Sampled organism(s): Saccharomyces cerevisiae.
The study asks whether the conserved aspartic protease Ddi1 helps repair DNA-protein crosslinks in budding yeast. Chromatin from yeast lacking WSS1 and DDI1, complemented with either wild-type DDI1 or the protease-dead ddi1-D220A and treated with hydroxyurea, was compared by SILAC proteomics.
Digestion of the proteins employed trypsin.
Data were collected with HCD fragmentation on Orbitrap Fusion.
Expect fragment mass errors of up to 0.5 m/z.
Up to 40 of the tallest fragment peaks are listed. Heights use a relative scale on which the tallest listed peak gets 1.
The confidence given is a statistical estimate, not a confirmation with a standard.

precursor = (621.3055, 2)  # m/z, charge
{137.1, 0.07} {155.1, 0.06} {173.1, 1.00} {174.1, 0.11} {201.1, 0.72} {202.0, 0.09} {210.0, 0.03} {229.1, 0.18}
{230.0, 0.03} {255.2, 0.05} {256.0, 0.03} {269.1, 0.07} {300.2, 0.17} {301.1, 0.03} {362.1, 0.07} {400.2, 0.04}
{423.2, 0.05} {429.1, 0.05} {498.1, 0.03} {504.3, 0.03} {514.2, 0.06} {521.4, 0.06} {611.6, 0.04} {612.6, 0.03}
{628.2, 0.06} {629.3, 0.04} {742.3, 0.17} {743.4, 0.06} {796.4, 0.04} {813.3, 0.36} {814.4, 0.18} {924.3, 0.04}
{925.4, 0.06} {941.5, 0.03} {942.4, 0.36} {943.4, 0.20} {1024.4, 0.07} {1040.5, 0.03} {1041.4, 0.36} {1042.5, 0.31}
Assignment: SIVEANNNMNK[Label:13C(6)15N(2)]
Reliability: 0.99
PTMs: a heavy SILAC label on K11
Chemical formula: C43[13C]6H84N14[15N]2O19S
Matched intensity: 77%
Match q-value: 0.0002
Organism: Saccharomyces cerevisiae
Observed mass: 1240.596 Da
Order not shown by the fragments: S1-I2
Matched peaks: 173.1 (a2) | 201.1 (b2) | 1041.4 (y9) | 813.3 (y7) | 942.4 (y8) | 943.4 (y8 13C) | 814.4 (y7 13C) | 742.3 (y6) | 300.2 (b3) | 1024.4 (y9-NH3) | 137.1 (y1-H2O) | 269.1 (y2) | 628.2 (y5) | 925.4 (y8-NH3) | 155.1 (y1) | 514.2 (y4) | 521.4 (y9++) | 743.4 (y6 13C) | 429.1 (b4) | 400.2 (y3) | 924.3 (y8-H2O)